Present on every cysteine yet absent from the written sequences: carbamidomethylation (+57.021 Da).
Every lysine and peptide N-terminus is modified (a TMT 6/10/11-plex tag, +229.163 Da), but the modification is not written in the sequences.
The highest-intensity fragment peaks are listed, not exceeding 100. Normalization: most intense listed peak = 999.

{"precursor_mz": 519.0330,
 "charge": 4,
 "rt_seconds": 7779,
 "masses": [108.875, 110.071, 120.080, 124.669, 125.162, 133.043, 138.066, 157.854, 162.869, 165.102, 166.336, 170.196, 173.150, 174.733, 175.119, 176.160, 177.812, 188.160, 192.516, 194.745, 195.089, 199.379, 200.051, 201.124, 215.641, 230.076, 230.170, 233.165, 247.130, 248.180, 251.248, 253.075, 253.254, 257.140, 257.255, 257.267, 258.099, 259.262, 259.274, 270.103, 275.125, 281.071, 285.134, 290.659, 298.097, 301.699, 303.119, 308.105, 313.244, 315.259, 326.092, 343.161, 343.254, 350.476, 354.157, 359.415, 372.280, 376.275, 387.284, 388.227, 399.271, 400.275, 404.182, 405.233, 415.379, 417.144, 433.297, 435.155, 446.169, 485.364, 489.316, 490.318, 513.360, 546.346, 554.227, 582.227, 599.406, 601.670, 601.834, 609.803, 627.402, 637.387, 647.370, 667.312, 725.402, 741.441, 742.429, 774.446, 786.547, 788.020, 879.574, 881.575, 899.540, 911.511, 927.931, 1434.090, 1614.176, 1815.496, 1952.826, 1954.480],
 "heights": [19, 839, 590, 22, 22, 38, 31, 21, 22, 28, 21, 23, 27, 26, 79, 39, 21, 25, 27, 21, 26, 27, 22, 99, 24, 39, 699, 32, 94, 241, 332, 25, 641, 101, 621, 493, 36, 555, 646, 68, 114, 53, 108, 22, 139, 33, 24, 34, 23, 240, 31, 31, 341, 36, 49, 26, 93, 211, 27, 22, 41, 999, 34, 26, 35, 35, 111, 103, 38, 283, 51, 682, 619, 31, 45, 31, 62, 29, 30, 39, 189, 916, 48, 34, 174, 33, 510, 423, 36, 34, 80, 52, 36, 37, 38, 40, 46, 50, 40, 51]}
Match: LGLNDLFCHHFGGK (99%)
Modifications: only the fixed ones
Molecular formula: C89[13C]8H147N23[15N]2O23S
Calculated mass: 2072.1031 Da
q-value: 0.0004
Species: Mytilus galloprovincialis
Order not shown by the fragments: F7-C8
Ions assigned: y1 376.275, y2 433.297, y3 490.318, y4 637.387, y5 774.446, y6 911.511, y8^2 609.803, b1 343.254, b2 400.275, b3 513.360, b4 627.402, b5 742.429, b5-17 725.402, a1 315.259, a2 372.280, a3 485.364, a4 599.406, int. ND 230.076, int. HH-28 247.130, int. HF-28 257.140, int. CH-28 270.103, int. HH 275.125, int. HF 285.134, int. CH 298.097, int. FC 308.105, int. LND 343.161, int. CHH 435.155, int. FCHH 582.227, immonium H 110.071, immonium F 120.080, immonium C(cam) 133.043, intact tag 230.170

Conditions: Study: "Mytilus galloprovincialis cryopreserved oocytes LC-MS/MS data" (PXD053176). The sample was prepared from Mytilus galloprovincialis. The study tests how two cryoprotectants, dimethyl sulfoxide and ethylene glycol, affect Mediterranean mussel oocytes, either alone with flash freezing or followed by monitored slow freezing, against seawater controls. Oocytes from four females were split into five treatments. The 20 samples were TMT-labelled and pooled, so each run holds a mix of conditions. The sample: material: oocytes; multiplexed conditions: seawater control, DMSO 1.5 M, ethylene glycol 1.5 M, each cryoprotectant with flash freezing or monitored slow freezing; fraction: 8. Proteins were digested with trypsin. Analysis was carried out on LTQ Orbitrap Elite.